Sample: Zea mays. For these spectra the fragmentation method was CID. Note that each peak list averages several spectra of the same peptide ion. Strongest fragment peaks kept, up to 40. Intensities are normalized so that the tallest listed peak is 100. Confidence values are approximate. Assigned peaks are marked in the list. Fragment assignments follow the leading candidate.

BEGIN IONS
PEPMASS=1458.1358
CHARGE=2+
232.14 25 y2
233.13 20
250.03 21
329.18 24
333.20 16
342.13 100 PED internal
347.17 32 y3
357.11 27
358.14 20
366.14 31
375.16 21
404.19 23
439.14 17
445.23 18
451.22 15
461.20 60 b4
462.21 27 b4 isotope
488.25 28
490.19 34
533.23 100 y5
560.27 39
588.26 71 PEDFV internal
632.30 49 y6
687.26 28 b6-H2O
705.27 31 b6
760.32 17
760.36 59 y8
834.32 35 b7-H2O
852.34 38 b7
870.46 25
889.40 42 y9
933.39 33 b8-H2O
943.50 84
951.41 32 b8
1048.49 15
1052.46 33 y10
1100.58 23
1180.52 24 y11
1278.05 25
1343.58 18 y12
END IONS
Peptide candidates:
1) SEFPEDFVFGSATSAYQYEGAVGEDGR [high]
PTMs: none
Elemental formula: C129H179N31O47
Calculated monoisotopic mass: 2914.2570 Da
Bonds covered: 13 of 26